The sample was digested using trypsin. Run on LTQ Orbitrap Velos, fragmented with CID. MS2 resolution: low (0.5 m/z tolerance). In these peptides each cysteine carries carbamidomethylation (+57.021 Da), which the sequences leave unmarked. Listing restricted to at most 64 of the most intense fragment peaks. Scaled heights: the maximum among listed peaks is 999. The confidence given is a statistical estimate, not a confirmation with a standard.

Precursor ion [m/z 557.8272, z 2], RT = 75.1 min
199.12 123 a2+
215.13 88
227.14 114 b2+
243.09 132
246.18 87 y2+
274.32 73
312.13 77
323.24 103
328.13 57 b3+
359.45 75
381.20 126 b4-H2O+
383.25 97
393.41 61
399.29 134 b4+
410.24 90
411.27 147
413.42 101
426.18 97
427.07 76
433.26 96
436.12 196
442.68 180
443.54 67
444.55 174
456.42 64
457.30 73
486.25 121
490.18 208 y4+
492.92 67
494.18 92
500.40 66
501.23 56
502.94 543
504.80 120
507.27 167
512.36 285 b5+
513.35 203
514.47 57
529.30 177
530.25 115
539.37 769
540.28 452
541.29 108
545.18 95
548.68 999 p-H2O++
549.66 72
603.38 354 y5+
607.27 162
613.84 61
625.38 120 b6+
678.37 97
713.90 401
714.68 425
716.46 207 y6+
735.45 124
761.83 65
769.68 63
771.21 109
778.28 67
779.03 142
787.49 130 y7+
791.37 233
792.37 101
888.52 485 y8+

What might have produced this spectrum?
LLTALIDEAR
Reliability: 99%
Lower-ranked matches: none